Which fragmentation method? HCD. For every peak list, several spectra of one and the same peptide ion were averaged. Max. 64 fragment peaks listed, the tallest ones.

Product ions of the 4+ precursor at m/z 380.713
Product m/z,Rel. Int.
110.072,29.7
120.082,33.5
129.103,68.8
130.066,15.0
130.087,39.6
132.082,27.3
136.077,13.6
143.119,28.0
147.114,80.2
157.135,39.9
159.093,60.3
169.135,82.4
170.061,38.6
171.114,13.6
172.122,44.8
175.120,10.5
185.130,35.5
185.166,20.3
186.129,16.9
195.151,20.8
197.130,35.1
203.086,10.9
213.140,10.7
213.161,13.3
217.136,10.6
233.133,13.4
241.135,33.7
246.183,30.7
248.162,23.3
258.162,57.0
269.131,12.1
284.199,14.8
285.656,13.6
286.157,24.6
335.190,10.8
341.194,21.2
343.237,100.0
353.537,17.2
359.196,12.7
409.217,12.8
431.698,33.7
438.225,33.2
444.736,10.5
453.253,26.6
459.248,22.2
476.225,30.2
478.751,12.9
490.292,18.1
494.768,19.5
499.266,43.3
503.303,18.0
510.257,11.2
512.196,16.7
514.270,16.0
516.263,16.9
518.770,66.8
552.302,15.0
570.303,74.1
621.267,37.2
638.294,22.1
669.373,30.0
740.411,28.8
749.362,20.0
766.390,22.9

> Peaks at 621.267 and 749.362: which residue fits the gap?
Gap 128.095: lysine (K), residue mass 128.095.

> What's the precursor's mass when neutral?
Neutral mass: 1518.823 Da; formula: (m/z − 1.00728) × 4.

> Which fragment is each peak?
147.114: y1+, 246.183: y2+, 343.237: y3+, 172.122: y3++, 621.267: b5+, 749.362: b6+, 476.225: b8++, 129.103: y1-H2O+, 130.087: y1-NH3+, 431.698: b7-H2O++, 136.077: Y immonium

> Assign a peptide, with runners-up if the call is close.
YRDADKMALIPVK
Match probability: 99%

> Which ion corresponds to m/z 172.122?
Ion: y3++. m/z: 172.122. Corresponds to the last 3 residues (PVK), charge 2+.

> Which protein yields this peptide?
Lipoyl synthase (lipA, P60716), residues 13 to 25.